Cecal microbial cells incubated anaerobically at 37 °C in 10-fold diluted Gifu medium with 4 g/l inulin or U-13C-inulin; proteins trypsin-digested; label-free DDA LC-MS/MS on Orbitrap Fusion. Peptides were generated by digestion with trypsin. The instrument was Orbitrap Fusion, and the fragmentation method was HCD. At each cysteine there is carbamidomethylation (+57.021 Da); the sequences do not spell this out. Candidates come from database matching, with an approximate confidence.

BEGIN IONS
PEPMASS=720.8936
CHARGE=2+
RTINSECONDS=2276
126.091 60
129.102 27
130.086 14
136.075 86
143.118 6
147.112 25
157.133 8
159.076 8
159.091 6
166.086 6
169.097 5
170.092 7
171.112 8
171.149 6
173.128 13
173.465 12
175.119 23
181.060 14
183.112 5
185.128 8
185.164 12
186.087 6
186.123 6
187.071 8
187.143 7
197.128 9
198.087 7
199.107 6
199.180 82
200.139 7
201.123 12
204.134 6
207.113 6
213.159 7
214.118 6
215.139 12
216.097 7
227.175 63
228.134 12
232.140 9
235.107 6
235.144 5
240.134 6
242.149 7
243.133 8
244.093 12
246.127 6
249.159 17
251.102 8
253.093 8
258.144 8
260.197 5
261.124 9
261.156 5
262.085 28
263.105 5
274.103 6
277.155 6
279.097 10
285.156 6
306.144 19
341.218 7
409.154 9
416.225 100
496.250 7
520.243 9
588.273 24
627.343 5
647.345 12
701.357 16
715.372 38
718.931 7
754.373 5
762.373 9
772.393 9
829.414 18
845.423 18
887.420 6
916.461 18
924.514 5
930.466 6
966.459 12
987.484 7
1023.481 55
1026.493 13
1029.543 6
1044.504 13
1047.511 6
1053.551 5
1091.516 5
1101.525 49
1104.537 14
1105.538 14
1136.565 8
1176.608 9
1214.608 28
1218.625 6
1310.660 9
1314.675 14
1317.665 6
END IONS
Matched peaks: {"y1": 175.119, "y2": 232.140, "y4": 416.225, "y6": 588.273, "y7": 701.357, "y8": 772.393, "y9": 829.414, "y10": 930.466, "y11": 987.484, "y12": 1044.504, "y13": 1101.525, "y14": 1214.608, "b2": 227.175, "y12-H2O": 1026.493, "y15-NH3": 1310.660, "a2": 199.180, "internal-GGT-H2O": 198.087, "internal-GGT": 216.097, "internal-IGG": 228.134, "internal-GAI": 242.149, "internal-IGGG": 285.156, "internal-LIGG": 341.218}
Candidate peptides: {"ILIGGGTGAIGDPSGR": "98%"}
Molecular formula: C61H105N19O21
Mass error: -0.4 ppm
Share of listed intensity explained: 36%
Backbone bonds with an ion: 12 of 15
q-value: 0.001
Neutral mass: 1439.773 Da
Termini: one end was not made by the enzyme
Order not shown by the fragments: G11-D12, P13-S14